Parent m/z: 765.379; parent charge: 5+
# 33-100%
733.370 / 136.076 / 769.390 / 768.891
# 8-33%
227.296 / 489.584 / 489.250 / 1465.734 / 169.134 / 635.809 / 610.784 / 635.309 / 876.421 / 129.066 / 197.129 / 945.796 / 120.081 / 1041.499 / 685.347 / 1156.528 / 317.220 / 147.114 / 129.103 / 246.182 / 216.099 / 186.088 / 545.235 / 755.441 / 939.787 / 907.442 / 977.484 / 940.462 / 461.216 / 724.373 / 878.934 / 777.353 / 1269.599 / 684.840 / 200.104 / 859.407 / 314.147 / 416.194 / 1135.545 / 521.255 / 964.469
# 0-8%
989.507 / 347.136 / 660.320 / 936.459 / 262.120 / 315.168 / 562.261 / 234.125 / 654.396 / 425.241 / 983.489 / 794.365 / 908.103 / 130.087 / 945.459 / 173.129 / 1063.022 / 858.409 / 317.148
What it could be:
1) GAANFTSQVIIM(ox)NHPGQIGNGYAPVLDC(mmts)HTSHIAVK (0.98)
Modifications: oxidation on M12 and methylthio (MMTS) blocking on C28
Molecular formula: C166H260N48O50S3
Calculated mass: 3821.8440 Da
Backbone bonds with an ion: 21 of 35
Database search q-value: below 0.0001
Observed mass: 3821.859 Da
Peak annotations:
ion	m/z
imm. F	120.081
b2	129.066
y1-H2O	129.103
y1-NH3	130.087
imm. Y	136.076
y1	147.114
PV-CO internal	169.134
AN internal	186.088
PV internal	197.129
b3	200.104
SQ internal	216.099
NF-CO internal	234.125
y2	246.182
NF internal	262.120
b4	314.147
SQV internal	315.168
TSQ internal	317.148
y3	317.220
PVLD internal	425.241
b5	461.216
y13^3+	489.250
y13^3+ isotope	489.584
y9^2+	521.255
b6-NH3	545.235
b6	562.261
y11^2+	635.309
y11^2+ isotope	635.809
y6	654.396
y12^2+	684.840
y12^2+ isotope	685.347
y13^2+	733.370
y7	755.441
y14^2+	768.891
y14^2+ isotope	769.390
b8	777.353
b9-H2O	858.409
b9	876.421
y16^2+	878.934
y26^3+	945.459
y26^3+ isotope	945.796
y18^2+	964.469
b10	989.507
y9	1041.499
b22-NH3^2+	1135.545
y10	1156.528
y13	1465.734

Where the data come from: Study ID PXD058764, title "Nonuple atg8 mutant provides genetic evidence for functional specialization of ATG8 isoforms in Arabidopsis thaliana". The biological material was derived from Arabidopsis thaliana. Sample conditions: strain: Col-0; material: seedlings, 7-day-old; extract: streptavidin pull-down of biotinylated proteins, on-bead trypsin digest. Proteins were digested with trypsin. Spectra from Orbitrap Exploris 480, fragmentation method HCD.